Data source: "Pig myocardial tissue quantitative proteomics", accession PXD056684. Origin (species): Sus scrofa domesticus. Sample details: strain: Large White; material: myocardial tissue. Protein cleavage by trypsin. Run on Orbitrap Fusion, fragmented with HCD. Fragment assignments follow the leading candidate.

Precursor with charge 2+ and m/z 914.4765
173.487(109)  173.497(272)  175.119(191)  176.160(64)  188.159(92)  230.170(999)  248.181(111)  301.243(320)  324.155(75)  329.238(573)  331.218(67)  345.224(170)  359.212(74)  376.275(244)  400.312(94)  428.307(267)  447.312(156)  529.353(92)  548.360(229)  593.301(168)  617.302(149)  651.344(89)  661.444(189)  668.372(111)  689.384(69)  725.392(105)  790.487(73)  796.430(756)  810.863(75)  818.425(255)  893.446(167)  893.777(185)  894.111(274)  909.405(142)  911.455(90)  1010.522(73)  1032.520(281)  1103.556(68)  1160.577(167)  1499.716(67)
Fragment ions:
ion	m/z
tag ion	230.17
y8	796.43
b1	329.24
a1	301.24
b7	1032.52
b2	428.31
b5	818.43
y1	175.12
y3	345.22
y9-H2O	893.45
b9	1160.58
y6	668.37
y7	725.39
a2	400.31
b3	529.35
y9	911.46
y6-NH3	651.34
internal PPE	324.16
y10	1010.52
b4	689.38
b8	1103.56
y14	1499.72
Proposed peptides:
1. (+229.16)-VVTC(+57.02)EVDAGPPELGR: 99%
Modified residues: a TMT 6/10/11-plex tag on the N-terminus and carbamidomethylation on C4 | Elemental formula: C75[13C]4H131N20[15N]O26S | Bonds covered: 11 of 14 | Source protein: Catechol O-methyltransferase domain-containing protein 1 (COMTD1, A0A287A5M5) | Residues: 130-144 | Residues whose order the peaks leave open: P10-E12, L13-G14